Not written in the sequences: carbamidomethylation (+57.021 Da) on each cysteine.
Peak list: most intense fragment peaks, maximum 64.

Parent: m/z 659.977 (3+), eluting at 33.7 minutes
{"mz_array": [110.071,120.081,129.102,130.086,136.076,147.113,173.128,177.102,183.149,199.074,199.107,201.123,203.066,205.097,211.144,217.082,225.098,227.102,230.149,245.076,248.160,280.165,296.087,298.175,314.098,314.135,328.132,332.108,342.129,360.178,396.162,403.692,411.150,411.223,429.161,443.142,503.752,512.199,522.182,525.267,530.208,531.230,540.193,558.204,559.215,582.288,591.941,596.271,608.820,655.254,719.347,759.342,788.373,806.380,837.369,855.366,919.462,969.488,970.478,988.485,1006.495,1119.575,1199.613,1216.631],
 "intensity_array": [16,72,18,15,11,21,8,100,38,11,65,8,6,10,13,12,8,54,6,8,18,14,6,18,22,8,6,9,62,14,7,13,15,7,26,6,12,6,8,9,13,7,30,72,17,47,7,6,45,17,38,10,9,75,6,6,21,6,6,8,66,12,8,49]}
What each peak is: 147.113 y1, 248.160 y2, 411.223 y3, 525.267 y4, 582.288 y5, 719.347 y6, 360.178 y6^2, 806.380 y7, 403.692 y7^2, 919.462 y8, 1006.495 y9, 503.752 y9^2, 1119.575 y10, 1216.631 y11, 608.820 y11^2, 205.097 b2, 129.102 y1-H2O, 130.086 y1-NH3, 230.149 y2-H2O, 788.373 y7-H2O, 988.485 y9-H2O, 1199.613 y11-NH3, 177.102 a2, 173.128 internal IS-CO, 183.149 internal PI-CO, 199.107 internal PE-CO, 201.123 internal IS, 203.066 internal DS, 211.144 internal PI, 217.082 internal SE, 225.098 internal SH, 227.102 internal PE, 245.076 internal ED, 280.165 internal PIS-H2O, 298.175 internal PIS, 314.098 internal EDS-H2O, 314.135 internal SEP, 332.108 internal EDS, 342.129 internal PED, 396.162 internal SHGN, 429.161 internal PEDS, 558.204 internal PEDSE, 655.254 internal PEDSEP, 110.071 imm. H, 120.081 imm. F, 136.076 imm. Y
Ranking:
1. GFPEDSEPISISHGNYTK (0.99)
Monoisotopic mass: 1976.9116 Da
Bond coverage: 12 of 17
Precursor neutral mass: 1976.909 Da

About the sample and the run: Sample conditions: run type: standard. For these spectra the fragmentation method was HCD. Origin: chemical peptide synthesis.